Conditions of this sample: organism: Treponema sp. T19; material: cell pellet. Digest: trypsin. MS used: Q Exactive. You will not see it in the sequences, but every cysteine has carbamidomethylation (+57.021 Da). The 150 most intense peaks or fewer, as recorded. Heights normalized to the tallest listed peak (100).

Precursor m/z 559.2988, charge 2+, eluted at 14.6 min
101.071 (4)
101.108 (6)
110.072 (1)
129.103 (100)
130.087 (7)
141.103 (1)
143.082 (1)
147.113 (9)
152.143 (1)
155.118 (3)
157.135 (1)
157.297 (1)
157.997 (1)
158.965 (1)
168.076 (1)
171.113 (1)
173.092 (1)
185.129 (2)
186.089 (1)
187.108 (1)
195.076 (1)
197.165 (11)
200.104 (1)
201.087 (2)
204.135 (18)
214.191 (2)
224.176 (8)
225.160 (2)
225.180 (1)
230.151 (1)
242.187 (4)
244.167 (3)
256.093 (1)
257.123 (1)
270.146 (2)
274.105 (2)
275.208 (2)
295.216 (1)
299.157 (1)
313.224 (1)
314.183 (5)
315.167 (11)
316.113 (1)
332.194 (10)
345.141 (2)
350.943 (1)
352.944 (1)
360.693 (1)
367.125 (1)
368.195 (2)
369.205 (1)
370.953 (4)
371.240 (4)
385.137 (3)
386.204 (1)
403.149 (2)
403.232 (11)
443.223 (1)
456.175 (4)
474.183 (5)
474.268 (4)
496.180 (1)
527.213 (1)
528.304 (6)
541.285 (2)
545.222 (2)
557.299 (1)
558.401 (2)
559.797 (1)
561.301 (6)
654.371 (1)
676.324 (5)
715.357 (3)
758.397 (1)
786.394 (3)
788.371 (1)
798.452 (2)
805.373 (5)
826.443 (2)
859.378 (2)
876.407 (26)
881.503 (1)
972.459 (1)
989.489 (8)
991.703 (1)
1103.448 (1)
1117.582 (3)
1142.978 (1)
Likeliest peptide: KLAEDSAAQGK (99%)
Modifications: none | Chemical formula: C46H80N14O18 | Calculated monoisotopic mass: 1116.5775 Da | Precursor error: +5.0 ppm | Cleavages seen: 10 of 10 | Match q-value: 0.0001 | Residues the ladder does not order: none
Interpreted peaks:
147.113  y1
204.135  y2
332.194  y3
403.232  y4
474.268  y5
561.301  y6
676.324  y7
805.373  y8
876.407  y9
989.489  y10
242.187  b2
313.224  b3
557.299  b5
715.357  b7
786.394  b8
129.103  y1-H2O
130.087  y1-NH3
187.108  y2-NH3
314.183  y3-H2O
315.167  y3-NH3
386.204  y4-NH3
859.378  y9-NH3
972.459  y10-NH3
224.176  b2-H2O
225.160  b2-NH3
295.216  b3-H2O
270.146  b5-H2O²⁺
101.108  a1
214.191  a2
1117.582  prec
143.082  internal AA
157.135  internal LA-CO
173.092  internal AE-CO
185.129  internal LA
186.089  internal QG
200.104  internal AQ
201.087  internal AE
256.093  internal DSA-H2O
257.123  internal AQG
274.105  internal DSA
316.113  internal AED
345.141  internal DSAA
403.149  internal AEDS
101.071  imm. Q
225.180  b2-H2O 13C